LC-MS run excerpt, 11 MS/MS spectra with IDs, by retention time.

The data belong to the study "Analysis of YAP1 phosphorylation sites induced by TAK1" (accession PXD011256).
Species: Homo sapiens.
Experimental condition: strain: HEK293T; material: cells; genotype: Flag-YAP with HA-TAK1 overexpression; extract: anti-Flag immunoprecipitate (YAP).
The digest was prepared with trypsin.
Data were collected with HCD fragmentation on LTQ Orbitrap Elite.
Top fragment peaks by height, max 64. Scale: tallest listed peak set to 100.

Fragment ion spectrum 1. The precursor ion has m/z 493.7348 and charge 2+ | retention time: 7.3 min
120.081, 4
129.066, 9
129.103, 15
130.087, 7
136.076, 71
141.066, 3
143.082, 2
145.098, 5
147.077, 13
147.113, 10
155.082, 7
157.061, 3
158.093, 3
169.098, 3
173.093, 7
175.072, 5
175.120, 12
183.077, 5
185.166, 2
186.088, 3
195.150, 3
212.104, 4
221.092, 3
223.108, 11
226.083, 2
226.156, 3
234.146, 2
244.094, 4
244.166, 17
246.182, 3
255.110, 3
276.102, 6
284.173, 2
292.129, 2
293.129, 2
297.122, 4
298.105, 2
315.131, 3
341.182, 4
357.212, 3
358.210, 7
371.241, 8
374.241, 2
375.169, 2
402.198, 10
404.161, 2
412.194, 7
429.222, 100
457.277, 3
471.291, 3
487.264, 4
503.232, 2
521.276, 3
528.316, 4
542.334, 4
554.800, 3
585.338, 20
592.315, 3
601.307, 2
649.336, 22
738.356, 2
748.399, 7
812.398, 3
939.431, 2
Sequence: SSYGAM(ox)QVK - very strong, 99%
Intensity explained: 42%
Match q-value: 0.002
Fragment ions: 129.103: y(1)-H2O, 130.087: y(1)-NH3, 136.076: imm. Y, 147.077: a(2), 147.113: y(1), 157.061: b(2)-H2O, 175.072: b(2), 246.182: y(2), 276.102: internal GAM(ox), 292.129: internal YGA, 357.212: y(3)-NH3, 374.241: y(3), 375.169: internal M(ox)QV, 404.161: internal GAM(ox)Q, 457.277: y(4)-CH4SO, 521.276: y(4), 528.316: y(5)-CH4SO, 585.338: y(6)-CH4SO, 592.315: y(5), 649.336: y(6), 748.399: y(7)-CH4SO, 812.398: y(7)

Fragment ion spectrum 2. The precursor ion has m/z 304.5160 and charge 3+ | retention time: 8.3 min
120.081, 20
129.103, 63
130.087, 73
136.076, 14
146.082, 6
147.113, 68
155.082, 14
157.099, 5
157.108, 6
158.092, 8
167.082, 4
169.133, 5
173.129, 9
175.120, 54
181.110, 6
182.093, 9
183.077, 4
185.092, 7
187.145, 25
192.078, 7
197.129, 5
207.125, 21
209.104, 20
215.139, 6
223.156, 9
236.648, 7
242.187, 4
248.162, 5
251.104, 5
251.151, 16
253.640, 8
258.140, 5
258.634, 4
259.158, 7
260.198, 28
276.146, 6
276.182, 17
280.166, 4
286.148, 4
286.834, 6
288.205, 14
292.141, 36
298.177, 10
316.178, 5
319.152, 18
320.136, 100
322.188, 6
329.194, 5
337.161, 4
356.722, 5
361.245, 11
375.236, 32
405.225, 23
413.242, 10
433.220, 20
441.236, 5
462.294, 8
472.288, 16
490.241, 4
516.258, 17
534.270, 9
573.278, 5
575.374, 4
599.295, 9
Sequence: QAHLTTLK - very strong, 99%
Intensity explained: 45%
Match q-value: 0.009
Fragment ions: 129.103: y(1)-H2O, 130.087: y(1)-NH3, 147.113: y(1), 182.093: b(2)-H2O, 183.077: b(2)-NH3, 242.187: y(2)-H2O, 260.198: y(2), 319.152: b(3)-H2O, 320.136: b(3)-NH3, 322.188: internal AHL, 337.161: b(3), 356.722: y(6)++, 361.245: y(3), 433.220: b(4)-NH3, 462.294: y(4), 534.270: b(5)-NH3, 575.374: y(5)

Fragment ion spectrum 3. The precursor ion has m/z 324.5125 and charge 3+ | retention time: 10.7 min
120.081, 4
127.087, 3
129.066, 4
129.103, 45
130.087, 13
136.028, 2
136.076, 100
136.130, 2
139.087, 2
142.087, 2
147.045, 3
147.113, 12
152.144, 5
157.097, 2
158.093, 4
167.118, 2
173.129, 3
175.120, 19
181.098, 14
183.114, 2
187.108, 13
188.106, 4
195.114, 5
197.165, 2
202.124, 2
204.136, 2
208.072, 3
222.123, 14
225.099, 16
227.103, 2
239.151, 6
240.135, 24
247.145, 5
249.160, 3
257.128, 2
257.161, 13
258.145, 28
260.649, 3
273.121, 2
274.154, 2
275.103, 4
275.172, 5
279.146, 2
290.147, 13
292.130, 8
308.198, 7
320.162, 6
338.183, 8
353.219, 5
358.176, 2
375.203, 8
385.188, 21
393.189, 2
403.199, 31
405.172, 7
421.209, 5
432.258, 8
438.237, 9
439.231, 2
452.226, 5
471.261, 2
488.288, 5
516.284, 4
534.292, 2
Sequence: EKYLYQK - strong, 95%
Intensity explained: 53%
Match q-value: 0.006
Fragment ions: 129.103: y(1)-H2O, 130.087: y(1)-NH3, 136.076: imm. Y, 147.113: y(1), 240.135: b(2)-H2O, 257.161: y(2)-H2O, 258.145: b(2), 275.172: y(2), 292.130: internal YQ, 403.199: b(3)-H2O, 421.209: b(3), 438.237: y(3), 516.284: b(4)-H2O, 534.292: b(4)

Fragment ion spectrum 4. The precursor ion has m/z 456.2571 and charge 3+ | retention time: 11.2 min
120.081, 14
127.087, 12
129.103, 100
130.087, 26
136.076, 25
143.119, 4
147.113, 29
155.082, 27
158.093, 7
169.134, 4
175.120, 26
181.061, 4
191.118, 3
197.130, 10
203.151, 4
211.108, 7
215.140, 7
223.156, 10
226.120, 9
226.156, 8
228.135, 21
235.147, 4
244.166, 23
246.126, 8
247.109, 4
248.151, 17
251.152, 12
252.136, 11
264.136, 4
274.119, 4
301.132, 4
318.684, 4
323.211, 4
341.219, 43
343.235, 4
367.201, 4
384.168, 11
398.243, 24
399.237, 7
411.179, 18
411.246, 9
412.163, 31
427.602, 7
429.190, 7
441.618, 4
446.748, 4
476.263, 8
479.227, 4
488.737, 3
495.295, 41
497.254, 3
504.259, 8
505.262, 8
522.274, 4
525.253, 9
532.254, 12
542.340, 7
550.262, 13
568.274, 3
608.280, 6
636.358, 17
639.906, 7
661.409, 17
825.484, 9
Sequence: QYHLTTKPGPPK - very strong, 99%
Intensity explained: 66%
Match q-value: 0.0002
Fragment ions: 127.087: internal PG-CO, 129.103: y(1)-H2O, 130.087: y(1)-NH3, 136.076: imm. Y, 147.113: y(1), 155.082: internal PG, 197.130: internal LT-H2O, 215.140: internal LT, 223.156: internal HL-CO, 226.156: y(2)-H2O, 244.166: y(2), 248.151: y(5)++, 251.152: internal HL, 252.136: internal PGP, 264.136: a(2), 274.119: b(2)-H2O, 301.132: internal YH, 323.211: y(3)-H2O, 341.219: y(3), 398.243: y(4), 411.179: b(3)-H2O, 412.163: b(3)-NH3, 429.190: b(3), 476.263: b(8)-H2O++, 495.295: y(5), 505.262: b(9)-NH3++, 525.253: b(4)-NH3, 825.484: y(8)

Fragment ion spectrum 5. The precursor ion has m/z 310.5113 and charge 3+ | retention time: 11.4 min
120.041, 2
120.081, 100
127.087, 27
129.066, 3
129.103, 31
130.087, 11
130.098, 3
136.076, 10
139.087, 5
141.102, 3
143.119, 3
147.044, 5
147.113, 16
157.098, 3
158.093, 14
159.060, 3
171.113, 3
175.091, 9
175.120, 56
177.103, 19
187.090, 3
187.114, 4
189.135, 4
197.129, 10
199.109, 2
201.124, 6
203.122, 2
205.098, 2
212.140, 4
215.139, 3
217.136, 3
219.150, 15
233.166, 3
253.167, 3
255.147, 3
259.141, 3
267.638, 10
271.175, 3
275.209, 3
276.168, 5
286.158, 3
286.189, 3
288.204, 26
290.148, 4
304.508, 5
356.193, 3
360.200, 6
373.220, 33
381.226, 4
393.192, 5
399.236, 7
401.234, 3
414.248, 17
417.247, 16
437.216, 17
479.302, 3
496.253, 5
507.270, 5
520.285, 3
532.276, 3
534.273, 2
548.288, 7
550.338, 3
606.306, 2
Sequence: QLRDELR - very strong, 99%
Intensity explained: 23%
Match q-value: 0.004
Fragment ions: 158.093: y(1)-NH3, 175.120: y(1), 271.175: y(2)-NH3, 288.204: y(2), 304.508: parent-H2O+++, 381.226: b(3)-NH3, 399.236: y(3)-H2O, 401.234: y(6)++, 417.247: y(3), 496.253: b(4)-NH3, 532.276: y(4)

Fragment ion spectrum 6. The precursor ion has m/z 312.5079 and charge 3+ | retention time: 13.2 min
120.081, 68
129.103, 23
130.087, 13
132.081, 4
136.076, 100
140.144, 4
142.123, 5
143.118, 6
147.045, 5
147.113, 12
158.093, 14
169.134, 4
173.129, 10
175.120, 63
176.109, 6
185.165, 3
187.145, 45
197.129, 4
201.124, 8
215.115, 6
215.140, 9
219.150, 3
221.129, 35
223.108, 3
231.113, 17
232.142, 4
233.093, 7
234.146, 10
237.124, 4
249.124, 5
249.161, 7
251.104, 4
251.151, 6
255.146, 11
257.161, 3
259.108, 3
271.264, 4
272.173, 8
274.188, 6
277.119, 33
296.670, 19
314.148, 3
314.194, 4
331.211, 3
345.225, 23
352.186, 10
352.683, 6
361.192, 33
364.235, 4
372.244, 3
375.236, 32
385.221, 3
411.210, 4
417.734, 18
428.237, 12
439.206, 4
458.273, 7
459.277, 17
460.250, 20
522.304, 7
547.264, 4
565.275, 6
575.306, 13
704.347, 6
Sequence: TLEFNRR - strong, 95%
Intensity explained: 39%
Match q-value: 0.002
Fragment ions: 120.081: imm. F, 158.093: y(1)-NH3, 175.120: y(1), 187.145: a(2), 197.129: b(2)-H2O, 215.140: b(2), 296.670: y(4)++, 314.194: y(2)-NH3, 352.186: y(5)-H2O++, 352.683: y(5)-NH3++, 361.192: y(5)++, 417.734: y(6)++, 428.237: y(3)-NH3, 547.264: internal EFNR, 575.306: y(4)-NH3, 704.347: y(5)-NH3

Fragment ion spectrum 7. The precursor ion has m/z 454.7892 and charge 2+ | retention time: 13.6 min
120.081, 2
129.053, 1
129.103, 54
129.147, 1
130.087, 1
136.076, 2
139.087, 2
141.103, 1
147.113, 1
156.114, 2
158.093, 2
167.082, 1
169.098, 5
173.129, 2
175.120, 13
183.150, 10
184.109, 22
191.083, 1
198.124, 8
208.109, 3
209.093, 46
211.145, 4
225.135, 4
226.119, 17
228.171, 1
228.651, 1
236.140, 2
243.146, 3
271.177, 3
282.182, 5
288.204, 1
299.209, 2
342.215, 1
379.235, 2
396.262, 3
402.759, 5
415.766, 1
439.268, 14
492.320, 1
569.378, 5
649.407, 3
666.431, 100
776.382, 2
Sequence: NKPIPALR - very strong, 98%
Intensity explained: 54%
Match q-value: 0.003
Fragment ions: 141.103: internal PA-CO, 158.093: y(1)-NH3, 169.098: internal PA, 175.120: y(1), 183.150: internal PI-CO, 211.145: internal PI, 225.135: b(2)-H2O, 226.119: b(2)-NH3, 228.651: y(4)++, 243.146: b(2), 271.177: y(2)-NH3, 282.182: internal IPA, 288.204: y(2), 342.215: y(3)-NH3, 379.235: internal PIPA, 439.268: y(4)-NH3, 492.320: internal PIPAL, 569.378: y(5), 649.407: y(6)-NH3, 666.431: y(6)

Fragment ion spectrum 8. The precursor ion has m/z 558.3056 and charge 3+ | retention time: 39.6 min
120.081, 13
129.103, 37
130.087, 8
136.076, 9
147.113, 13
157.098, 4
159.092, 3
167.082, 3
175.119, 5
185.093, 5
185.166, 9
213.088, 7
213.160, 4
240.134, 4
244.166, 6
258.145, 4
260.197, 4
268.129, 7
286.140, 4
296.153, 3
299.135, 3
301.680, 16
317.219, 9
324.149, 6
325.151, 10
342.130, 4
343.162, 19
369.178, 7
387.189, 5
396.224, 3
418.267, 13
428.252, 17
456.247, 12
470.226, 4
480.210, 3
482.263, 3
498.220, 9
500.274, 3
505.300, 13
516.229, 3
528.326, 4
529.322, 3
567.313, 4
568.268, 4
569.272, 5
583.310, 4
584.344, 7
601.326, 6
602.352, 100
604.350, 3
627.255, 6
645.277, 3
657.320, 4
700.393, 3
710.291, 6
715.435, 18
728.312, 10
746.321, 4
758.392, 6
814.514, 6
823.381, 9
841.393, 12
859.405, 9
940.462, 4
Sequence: EEKEETLVIPSTGIK - strong, 95%
Intensity explained: 67%
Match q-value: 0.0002
Fragment ions: 129.103: y(1)-H2O, 130.087: y(1)-NH3, 147.113: y(1), 185.093: b(3)-H2O++, 185.166: internal LV-CO, 213.160: internal LV, 240.134: internal EK-H2O, 258.145: internal EK, 260.197: y(2), 268.129: internal PST-H2O, 286.140: internal PST, 301.680: y(6)++, 317.219: y(3), 343.162: internal PSTG, 369.178: b(3)-H2O, 387.189: b(3), 418.267: y(4), 456.247: internal PSTGI, 498.220: b(4)-H2O, 505.300: y(5), 516.229: b(4), 584.344: y(6)-H2O, 602.352: y(6), 645.277: b(5), 715.435: y(7), 728.312: b(6)-H2O, 746.321: b(6), 841.393: b(7)-H2O, 859.405: b(7), 940.462: b(8)-H2O

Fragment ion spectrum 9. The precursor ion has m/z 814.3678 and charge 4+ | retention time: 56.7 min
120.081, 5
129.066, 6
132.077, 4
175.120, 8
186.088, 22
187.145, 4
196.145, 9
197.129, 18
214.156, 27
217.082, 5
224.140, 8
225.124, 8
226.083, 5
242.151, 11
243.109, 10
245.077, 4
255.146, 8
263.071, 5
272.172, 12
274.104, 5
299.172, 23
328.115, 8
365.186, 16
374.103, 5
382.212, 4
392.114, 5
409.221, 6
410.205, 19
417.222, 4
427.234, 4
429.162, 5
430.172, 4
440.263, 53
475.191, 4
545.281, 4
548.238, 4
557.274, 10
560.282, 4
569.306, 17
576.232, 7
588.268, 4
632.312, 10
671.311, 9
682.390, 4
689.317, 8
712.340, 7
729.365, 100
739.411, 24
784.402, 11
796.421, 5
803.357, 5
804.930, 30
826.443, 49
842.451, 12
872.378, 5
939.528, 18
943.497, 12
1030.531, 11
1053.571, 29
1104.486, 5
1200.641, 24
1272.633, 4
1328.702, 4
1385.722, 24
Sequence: TPDDFLNSVDEM(ox)DTGDTINQSTLPSQQNR - very strong, 99%
Intensity explained: 36%
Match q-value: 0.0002
Fragment ions: 120.081: imm. F, 175.120: y(1), 274.104: internal DTG, 328.115: internal PDD, 365.186: y(6)++, 374.103: internal DEM(ox)-H2O, 392.114: internal DEM(ox), 417.222: y(3), 429.162: b(4), 545.281: y(4), 548.238: a(5), 576.232: b(5), 588.268: internal PDDFL, 632.312: y(5), 671.311: b(6)-H2O, 689.317: b(6), 712.340: y(6)-NH3, 729.365: y(6), 803.357: b(7), 842.451: y(7), 872.378: b(8)-H2O, 943.497: y(8), 1030.531: y(9), 1104.486: b(10), 1272.633: y(11), 1385.722: y(12)

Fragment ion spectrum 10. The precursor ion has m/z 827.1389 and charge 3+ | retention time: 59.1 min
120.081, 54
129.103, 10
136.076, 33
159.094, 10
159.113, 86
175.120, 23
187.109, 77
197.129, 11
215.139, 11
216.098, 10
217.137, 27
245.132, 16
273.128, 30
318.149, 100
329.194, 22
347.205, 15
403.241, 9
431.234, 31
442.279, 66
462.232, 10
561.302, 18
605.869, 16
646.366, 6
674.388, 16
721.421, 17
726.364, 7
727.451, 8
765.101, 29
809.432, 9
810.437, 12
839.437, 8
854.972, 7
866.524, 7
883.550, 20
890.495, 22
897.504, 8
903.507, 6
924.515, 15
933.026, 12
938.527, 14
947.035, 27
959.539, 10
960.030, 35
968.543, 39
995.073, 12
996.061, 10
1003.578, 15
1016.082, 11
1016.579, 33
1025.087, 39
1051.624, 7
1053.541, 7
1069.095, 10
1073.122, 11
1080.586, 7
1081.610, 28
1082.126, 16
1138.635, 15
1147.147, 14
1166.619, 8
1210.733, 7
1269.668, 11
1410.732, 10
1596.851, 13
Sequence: SVMIIAATNRPDVLDTALLRPGR - strong, 90%
Intensity explained: 64%
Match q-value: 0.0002
Fragment ions: 159.113: a(2), 175.120: y(1), 187.109: b(2), 216.098: internal TN, 217.137: internal MI-CO, 245.132: internal MI, 318.149: b(3), 329.194: y(3), 403.241: a(4), 431.234: b(4), 442.279: y(8)++, 605.869: y(11)++, 721.421: y(20)+++, 765.101: y(21)+++, 866.524: y(8)-NH3, 883.550: y(8), 897.504: y(16)++, 924.515: y(17)-NH3++, 933.026: y(17)++, 959.539: y(18)-H2O++, 960.030: y(18)-NH3++, 968.543: y(18)++, 1016.082: y(19)-H2O++, 1016.579: y(19)-NH3++, 1025.087: y(19)++, 1073.122: y(20)-NH3++, 1138.635: y(21)-NH3++, 1147.147: y(21)++, 1210.733: y(11), 1269.668: b(12), 1596.851: b(15)

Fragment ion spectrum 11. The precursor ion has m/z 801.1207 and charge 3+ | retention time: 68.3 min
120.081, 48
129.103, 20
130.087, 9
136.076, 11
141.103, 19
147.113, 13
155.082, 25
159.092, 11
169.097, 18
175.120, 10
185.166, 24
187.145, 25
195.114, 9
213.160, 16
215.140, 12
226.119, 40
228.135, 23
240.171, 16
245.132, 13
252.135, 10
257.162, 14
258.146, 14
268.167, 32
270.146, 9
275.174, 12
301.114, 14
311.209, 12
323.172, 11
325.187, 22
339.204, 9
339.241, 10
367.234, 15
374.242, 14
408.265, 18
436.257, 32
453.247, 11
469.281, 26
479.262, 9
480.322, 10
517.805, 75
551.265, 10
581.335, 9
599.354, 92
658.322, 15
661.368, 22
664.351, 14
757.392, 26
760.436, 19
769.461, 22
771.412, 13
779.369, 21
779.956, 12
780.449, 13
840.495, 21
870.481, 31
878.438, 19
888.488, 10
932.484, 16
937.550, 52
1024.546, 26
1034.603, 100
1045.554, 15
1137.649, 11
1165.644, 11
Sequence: LVGGADLMLPGLVMPPAGLPQVQK - very strong, 99%
Intensity explained: 69%
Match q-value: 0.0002
Fragment ions: 129.103: y(1)-H2O, 130.087: y(1)-NH3, 141.103: internal PA-CO, 147.113: y(1), 155.082: internal PG, 169.097: internal PA, 185.166: a(2), 195.114: internal PP, 213.160: b(2), 226.119: internal PQ, 228.135: internal QV, 245.132: internal LM, 257.162: y(2)-H2O, 258.146: y(2)-NH3, 268.167: internal LPG, 275.174: y(2), 301.114: internal GGAD, 323.172: internal PPAG, 325.187: internal PQV, 339.204: internal LPQ, 367.234: internal PGLV, 374.242: y(3), 436.257: internal PPAGL, 453.247: internal PQVQ, 469.281: y(9)++, 517.805: y(10)++, 599.354: y(5), 757.392: b(8), 769.461: y(7), 840.495: y(8), 870.481: b(9), 937.550: y(9), 1024.546: b(11), 1034.603: y(10), 1137.649: b(12), 1165.644: y(11)